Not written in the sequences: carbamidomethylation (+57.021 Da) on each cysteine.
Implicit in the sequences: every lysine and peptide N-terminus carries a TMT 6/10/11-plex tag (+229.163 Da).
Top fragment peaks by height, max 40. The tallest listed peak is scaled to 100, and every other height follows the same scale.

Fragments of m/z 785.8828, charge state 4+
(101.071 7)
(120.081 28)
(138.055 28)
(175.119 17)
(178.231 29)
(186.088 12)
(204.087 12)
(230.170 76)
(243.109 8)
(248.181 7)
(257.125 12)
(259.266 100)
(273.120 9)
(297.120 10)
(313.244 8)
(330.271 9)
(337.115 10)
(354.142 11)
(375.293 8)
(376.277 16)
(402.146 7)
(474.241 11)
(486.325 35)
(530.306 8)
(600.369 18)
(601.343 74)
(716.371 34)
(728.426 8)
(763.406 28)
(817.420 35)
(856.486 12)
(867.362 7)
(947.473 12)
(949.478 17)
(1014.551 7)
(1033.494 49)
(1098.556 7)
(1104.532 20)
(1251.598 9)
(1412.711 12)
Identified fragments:
- 175.119: y1
- 530.306: y4
- 601.343: y5
- 716.371: y6
- 817.420: y7
- 1033.494: y9
- 1104.532: y10
- 1251.598: y11
- 257.125: int(AGQ)
- 101.071: Imm-Q
- 120.081: Imm-F
- 230.170: cleaved tag
Best candidate: QNQQSAAGQQGQFGTEFASETDAQQVR, probable
Modifications: only the fixed ones
Formula: C127[13C]4H203N40[15N]O49
Calculated mass: 3139.4758 Da
Cleavages seen: 8 of 26
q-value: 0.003
Protein match: Small, acid-soluble spore protein gamma-type (sspE, Q9AH72)
Residues: 45-71
Taxon: Bacillus subtilis
Order not shown by the fragments: Q1-E16, S19-E20, Q24-V26

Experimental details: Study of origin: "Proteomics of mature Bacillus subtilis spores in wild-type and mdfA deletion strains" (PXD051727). In terms of species, the sample is from Bacillus subtilis PY79. Conditions of this sample: strain: PY79; material: mature spores; extract: high pH reversed-phase peptide fraction; fraction: 1. The protease used was trypsin. Instrument: Orbitrap Fusion.